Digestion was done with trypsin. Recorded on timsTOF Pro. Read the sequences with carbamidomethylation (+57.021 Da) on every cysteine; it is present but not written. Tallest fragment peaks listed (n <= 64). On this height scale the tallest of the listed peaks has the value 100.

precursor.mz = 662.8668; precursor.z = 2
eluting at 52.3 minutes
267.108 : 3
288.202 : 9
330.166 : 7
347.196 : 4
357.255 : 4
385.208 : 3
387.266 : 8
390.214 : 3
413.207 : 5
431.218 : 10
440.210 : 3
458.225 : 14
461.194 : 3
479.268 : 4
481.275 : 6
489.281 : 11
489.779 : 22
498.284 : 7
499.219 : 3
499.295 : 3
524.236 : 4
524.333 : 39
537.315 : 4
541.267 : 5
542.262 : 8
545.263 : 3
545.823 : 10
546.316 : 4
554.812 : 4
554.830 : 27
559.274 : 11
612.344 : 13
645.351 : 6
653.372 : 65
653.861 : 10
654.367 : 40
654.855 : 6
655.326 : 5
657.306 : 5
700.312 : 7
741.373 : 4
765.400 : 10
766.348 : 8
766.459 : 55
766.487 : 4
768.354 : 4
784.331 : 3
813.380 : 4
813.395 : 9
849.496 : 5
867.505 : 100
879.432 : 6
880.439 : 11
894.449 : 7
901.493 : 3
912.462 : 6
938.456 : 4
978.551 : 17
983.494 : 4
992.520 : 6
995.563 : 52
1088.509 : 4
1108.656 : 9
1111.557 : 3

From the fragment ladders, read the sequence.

Given a precursor m/z of 662.8668 and a charge of 2+, the neutral mass equals 1323.719 Da.

y ladder, read from the C-terminal end, beginning with water plus a proton (19.018):
y2 288.202: +269.184 = a gap that may be L/I + R (this step gives no order)
y3 387.266: +99.064 = V
y4 524.333: +137.067 = H
y5 653.372: +129.039 = E
y6 766.459: +113.087 = L/I
y7 867.505: +101.046 = T
y8 995.563: +128.058 = Q
y9 1108.656: +113.093 = L/I
What remains between the final y ion and the whole peptide (MH+)? 216.07 = a gap that may be D + T, or E + S (this step gives no order)

The b ions, taken from the N-terminus, build up from a proton (1.007):
b? 330.166: +329.159 = a gap of unknown composition
b? 458.225: +128.059 = Q
b? 559.274: +101.049 = T
b? 938.456: +379.182 = a gap of unknown composition
Taking water and the last b ion from MH+ leaves 368.26 = a gap of unknown composition

Putting the steps together: [216.07 Da]LQTLEHV[269.184 Da]. This is not a full sequence. I and L are not distinguished.

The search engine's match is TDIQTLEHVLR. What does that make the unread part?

Gap 216.07 -> TD (216.075)
Gap 269.184 -> LR (269.185)
The peptide's calculated mass is 1323.715 Da.

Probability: 99%
Peak labels: 267.108: int EH, 288.202: y2, 330.166: b3, 387.266: y3, 440.210: b4-H2O, 458.225: b4, 489.281: y8-H2O++, 489.779: y8-NH3++, 498.284: y8++, 524.333: y4, 541.267: b5-H2O, 545.823: y9-H2O++, 546.316: y9-NH3++, 554.830: y9++, 559.274: b5, 612.344: y10++, 653.372: y5, 653.861: p-H2O++, 655.326: b6-NH3, 766.459: y6, 849.496: y7-H2O, 867.505: y7, 938.456: b8, 978.551: y8-NH3, 995.563: y8, 1108.656: y9